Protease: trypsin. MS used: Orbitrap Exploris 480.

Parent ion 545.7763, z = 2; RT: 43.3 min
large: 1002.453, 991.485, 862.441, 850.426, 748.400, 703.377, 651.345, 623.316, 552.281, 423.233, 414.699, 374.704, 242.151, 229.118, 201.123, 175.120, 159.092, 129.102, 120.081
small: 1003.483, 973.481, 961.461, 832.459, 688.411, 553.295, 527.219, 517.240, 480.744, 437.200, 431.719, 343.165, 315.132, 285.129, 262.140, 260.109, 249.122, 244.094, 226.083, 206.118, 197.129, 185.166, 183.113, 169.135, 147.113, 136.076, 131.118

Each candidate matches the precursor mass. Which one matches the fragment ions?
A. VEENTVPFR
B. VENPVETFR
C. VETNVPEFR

B, VENPVETFR.

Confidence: very high
Interpreted peaks:
y6 748.400
y7 862.441
b2 229.118
a2 201.123
y6^2+ 374.704
y4 552.281
y8 991.485
y3 423.233
y5 651.345
immonium F 120.081
y1 175.120
b3 343.165
PV-CO internal 169.135
EN-H2O internal 226.083
PV internal 197.129
y8-H2O 973.481
EN internal 244.094
TF internal 249.122
y7^2+ 431.719